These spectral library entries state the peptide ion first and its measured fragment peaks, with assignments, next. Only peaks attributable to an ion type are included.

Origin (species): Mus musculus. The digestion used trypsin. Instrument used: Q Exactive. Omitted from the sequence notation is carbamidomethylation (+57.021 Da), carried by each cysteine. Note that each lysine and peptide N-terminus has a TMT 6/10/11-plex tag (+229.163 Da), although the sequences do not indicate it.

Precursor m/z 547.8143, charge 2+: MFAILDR
112.087	4.4 = R-17 immonium
120.081	15.0 = F immonium
158.092	6.7 = y1-17
175.119	71.9 = y1
230.170	100.0 = cleaved tag
361.209	9.4 = b1
508.279	9.5 = b2
538.816	6.3 = prec-18^2+
579.312	18.1 = b3
587.351	7.5 = y5
692.398	20.4 = b4
805.475	10.8 = b5
920.513	25.3 = b6
Probability correct: 0.95

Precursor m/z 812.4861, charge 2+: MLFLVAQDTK
120.081	31.8 = F immonium
230.170	100.0 = cleaved tag
361.211	43.8 = b1
376.276	33.5 = y1
474.296	36.9 = b2
477.322	72.2 = y2
592.353	20.7 = y3
621.362	36.9 = b3
734.440	44.4 = b4
791.445	63.4 = y5
833.509	30.3 = b5
890.516	27.5 = y6
Probability correct: 0.90

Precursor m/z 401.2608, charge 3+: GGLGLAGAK
185.129	1.2 = int LA
200.104	1.2 = int AGA
224.160	4.8 = y2^2+
230.170	19.3 = cleaved tag
252.671	1.8 = y3^2+
287.192	1.4 = b1
288.191	1.4 = y4^2+
316.219	1.2 = a2
344.214	4.5 = b2
359.248	1.1 = y1-17
376.276	55.4 = y1
395.257	2.4 = prec-18^3+
429.302	6.2 = a3
447.313	24.9 = y2
457.294	10.0 = b3
486.325	4.2 = y3-18
504.334	70.0 = y3
514.319	100.0 = b4
575.371	18.1 = y4
599.408	21.6 = a5
627.402	51.9 = b5
698.442	4.8 = b6
755.464	4.2 = b7
Probability correct: 0.99

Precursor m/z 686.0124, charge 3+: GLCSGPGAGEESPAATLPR
102.056	9.8 = E immonium
155.082	6.7 = int GP
159.077	11.3 = int GE-28
169.097	7.2 = int PA
175.119	13.0 = y1
187.072	18.7 = int GE
230.170	32.7 = cleaved tag
255.146	14.2 = y2-17
272.173	21.3 = y2
287.192	8.3 = b1
316.115	6.7 = int GEE
363.220	30.5 = y7^2+
385.256	12.1 = y3
400.277	11.4 = b2
486.302	16.8 = y4
557.345	21.0 = y5
560.313	19.4 = b3
628.376	18.3 = y6
647.339	22.8 = b4
676.366	8.3 = a5
680.345	8.2 = prec-17^3+
704.362	97.9 = b5
725.430	100.0 = y7
812.466	49.4 = y8
858.434	33.4 = b7
929.477	36.5 = b8
941.507	33.0 = y9
986.488	14.6 = b9
1070.539	9.1 = y10
1115.539	10.6 = b10
1127.564	30.3 = y11
1244.568	8.1 = b11
Probability correct: 0.99

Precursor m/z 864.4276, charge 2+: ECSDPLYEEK
230.170	38.2 = cleaved tag
331.217	4.2 = a1
359.213	13.7 = b1
376.276	27.0 = y1
505.320	17.2 = y2
519.241	5.2 = b2
578.273	3.3 = a3
606.275	3.9 = b3
634.366	8.9 = y3
721.304	100.0 = b4
797.417	8.7 = y4
818.352	3.4 = b5
855.427	8.4 = prec-18^2+
855.925	11.2 = prec-17^2+
931.427	8.2 = b6
1007.563	76.9 = y6
1094.518	6.1 = b7
1223.537	6.0 = b8
1352.588	4.9 = b9
1369.627	4.4 = y9
Probability correct: 0.99